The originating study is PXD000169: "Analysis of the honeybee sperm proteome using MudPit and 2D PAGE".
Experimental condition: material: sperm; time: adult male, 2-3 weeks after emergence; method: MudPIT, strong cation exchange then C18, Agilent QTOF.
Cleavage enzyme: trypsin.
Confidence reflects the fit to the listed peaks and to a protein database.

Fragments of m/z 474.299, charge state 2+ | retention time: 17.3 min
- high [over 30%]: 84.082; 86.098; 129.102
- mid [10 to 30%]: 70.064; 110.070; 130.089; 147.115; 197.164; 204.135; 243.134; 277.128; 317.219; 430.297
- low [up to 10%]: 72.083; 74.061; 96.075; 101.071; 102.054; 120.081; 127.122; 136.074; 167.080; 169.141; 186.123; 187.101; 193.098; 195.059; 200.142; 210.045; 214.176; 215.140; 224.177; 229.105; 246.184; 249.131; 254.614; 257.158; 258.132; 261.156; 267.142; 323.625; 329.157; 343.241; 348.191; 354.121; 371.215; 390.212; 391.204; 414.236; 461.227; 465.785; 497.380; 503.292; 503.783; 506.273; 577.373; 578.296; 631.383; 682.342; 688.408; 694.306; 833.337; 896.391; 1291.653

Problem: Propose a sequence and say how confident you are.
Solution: KIEFILGK
Confidence: 0.99

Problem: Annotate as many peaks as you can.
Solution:
imm. K-17 84.082
imm. L/I 86.098
imm. E 102.054
imm. F 120.081
y1-18 129.102
y1-17 130.089
y1 147.115
y2-18 186.123
y2 204.135
b2-18 224.177
y3 317.219
parent-17^2 465.785
int. IEFI 503.292
y5 577.373
b5 631.383
y6-18 688.408

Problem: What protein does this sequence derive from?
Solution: Aldose 1-epimerase (LOC725351, A0A7M7MRD1), residues 371 to 378.

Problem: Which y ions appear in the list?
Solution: y1, y2, y3 and y5.

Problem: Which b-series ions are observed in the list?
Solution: b5.